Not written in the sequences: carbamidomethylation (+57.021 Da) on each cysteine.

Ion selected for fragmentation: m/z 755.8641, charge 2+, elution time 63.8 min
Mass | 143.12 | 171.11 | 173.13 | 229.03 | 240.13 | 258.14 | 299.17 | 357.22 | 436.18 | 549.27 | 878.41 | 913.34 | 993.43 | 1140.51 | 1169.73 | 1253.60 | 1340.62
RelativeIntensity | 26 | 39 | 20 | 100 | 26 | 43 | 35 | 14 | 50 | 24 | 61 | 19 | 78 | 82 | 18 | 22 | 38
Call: VASLFDSNQICEK - firm, 99%
Modified residues: only the fixed ones
Formula: C64H103N17O23S
Precursor mass error: +0.2 ppm
Explained intensity: 67%
Backbone bonds with an ion: 7 of 12
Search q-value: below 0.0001
Species: Homo sapiens
Precursor neutral mass: 1509.714 Da
Order not fixed by the main ion series: V1-A2, S7-Q9, C11-K13
Assignments:
143.12	a2
171.11	b2
240.13	b3-18
258.14	b3
436.18	y3
549.27	y4
878.41	y7
993.43	y8
1140.51	y9
1340.62	y11

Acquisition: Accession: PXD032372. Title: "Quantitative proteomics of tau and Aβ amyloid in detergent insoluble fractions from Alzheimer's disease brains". The sample derives from Homo sapiens. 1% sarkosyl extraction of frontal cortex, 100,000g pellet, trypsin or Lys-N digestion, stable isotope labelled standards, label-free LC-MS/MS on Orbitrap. Sample details: material: frontal cortex; clinical group: Alzheimer's disease. Cleaved with trypsin. Peptides were fragmented with HCD and the spectra were recorded on Orbitrap Eclipse.